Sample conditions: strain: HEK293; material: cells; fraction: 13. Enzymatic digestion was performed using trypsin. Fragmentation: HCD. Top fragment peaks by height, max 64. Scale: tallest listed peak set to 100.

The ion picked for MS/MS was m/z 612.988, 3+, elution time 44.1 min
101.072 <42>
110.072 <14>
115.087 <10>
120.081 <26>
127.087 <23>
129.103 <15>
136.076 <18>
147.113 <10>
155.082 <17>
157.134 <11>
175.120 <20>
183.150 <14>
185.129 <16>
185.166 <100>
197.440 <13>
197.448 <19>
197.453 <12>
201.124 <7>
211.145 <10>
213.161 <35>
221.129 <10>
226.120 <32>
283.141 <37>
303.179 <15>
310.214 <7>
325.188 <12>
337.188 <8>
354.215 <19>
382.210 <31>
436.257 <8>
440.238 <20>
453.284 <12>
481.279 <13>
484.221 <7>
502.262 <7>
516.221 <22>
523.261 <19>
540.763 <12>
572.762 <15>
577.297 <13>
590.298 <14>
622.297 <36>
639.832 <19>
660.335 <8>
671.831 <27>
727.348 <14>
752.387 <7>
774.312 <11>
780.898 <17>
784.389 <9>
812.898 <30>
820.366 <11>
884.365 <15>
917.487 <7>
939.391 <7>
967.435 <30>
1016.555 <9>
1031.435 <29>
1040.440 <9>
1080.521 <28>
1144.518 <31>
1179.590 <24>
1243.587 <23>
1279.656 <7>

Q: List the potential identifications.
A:
  IVGPQVVIFC[Carbamidomethyl]M[Oxidation]HHQR: 99%

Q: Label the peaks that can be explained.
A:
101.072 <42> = Imm-Q
110.072 <14> = Imm-H
115.087 <10> = unassigned
120.081 <26> = Imm-F
127.087 <23> = internal GP-CO
129.103 <15> = unassigned
136.076 <18> = unassigned
147.113 <10> = unassigned
155.082 <17> = internal GP
157.134 <11> = unassigned
175.120 <20> = y1
183.150 <14> = unassigned
185.129 <16> = unassigned
185.166 <100> = a2
197.440 <13> = unassigned
197.448 <19> = unassigned
197.453 <12> = unassigned
201.124 <7> = unassigned
211.145 <10> = unassigned
213.161 <35> = b2
221.129 <10> = unassigned
226.120 <32> = internal PQ
283.141 <37> = internal GPQ
303.179 <15> = y2
310.214 <7> = unassigned
325.188 <12> = internal PQV
337.188 <8> = unassigned
354.215 <19> = unassigned
382.210 <31> = internal VGPQ
436.257 <8> = unassigned
440.238 <20> = y3
453.284 <12> = unassigned
481.279 <13> = unassigned
484.221 <7> = y7-CH4SO²⁺
502.262 <7> = unassigned
516.221 <22> = y7²⁺
523.261 <19> = y12³⁺
540.763 <12> = y8-CH4SO²⁺
572.762 <15> = y8²⁺
577.297 <13> = y4
590.298 <14> = y9-CH4SO²⁺
622.297 <36> = y9²⁺
639.832 <19> = y10-CH4SO²⁺
660.335 <8> = y5-CH4SO
671.831 <27> = y10²⁺
727.348 <14> = y11-NH3²⁺
752.387 <7> = y12-CH4SO²⁺
774.312 <11> = unassigned
780.898 <17> = y13-CH4SO²⁺
784.389 <9> = y12²⁺
812.898 <30> = y13²⁺
820.366 <11> = y6-CH4SO
884.365 <15> = y6
917.487 <7> = unassigned
939.391 <7> = unassigned
967.435 <30> = y7-CH4SO
1016.555 <9> = unassigned
1031.435 <29> = y7
1040.440 <9> = unassigned
1080.521 <28> = y8-CH4SO
1144.518 <31> = y8
1179.590 <24> = y9-CH4SO
1243.587 <23> = y9
1279.656 <7> = unassigned